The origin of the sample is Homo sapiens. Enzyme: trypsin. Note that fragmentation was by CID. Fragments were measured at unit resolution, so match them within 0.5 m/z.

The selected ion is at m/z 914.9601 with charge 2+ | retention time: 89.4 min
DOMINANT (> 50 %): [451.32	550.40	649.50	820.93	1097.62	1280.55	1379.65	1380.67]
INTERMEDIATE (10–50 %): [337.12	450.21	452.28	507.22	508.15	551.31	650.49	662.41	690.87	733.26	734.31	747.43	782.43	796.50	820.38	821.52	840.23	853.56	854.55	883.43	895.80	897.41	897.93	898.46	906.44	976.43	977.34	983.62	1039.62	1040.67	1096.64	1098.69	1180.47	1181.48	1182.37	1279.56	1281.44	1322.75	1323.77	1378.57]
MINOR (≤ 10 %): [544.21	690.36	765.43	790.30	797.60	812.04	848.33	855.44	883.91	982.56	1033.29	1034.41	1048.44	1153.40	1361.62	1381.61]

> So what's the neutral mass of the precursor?
Result 1827.906 Da; calc: (m/z − 1.00728) × 2.

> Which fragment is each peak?
337.12: b2, 450.21: b3, 451.32: y1, 452.28: y1 M+1, 507.22: b4, 550.40: y2, 551.31: y2 M+1, 649.50: y3, 650.49: y3 M+1, 690.36: y11^2, 733.26: b6, 790.30: b7, 796.50: y4, 820.93: y13^2, 853.56: y5, 976.43: b9, 982.56: y6, 1033.29: b10, 1039.62: y7, 1096.64: y8, 1180.47: b11, 1279.56: b12, 1322.75: y10, 1378.57: b13, 1379.65: y11, 1380.67: y11 M+1

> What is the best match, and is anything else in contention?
{"(+42.01)-M(+15.99)M(+15.99)LGPEGGEGFVVK(+304.21)": "99%"}

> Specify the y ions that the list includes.
y1, y2, y3, y4, y5, y6, y7, y8, y10, y11 and y13.

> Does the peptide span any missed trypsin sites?
No missed cleavages.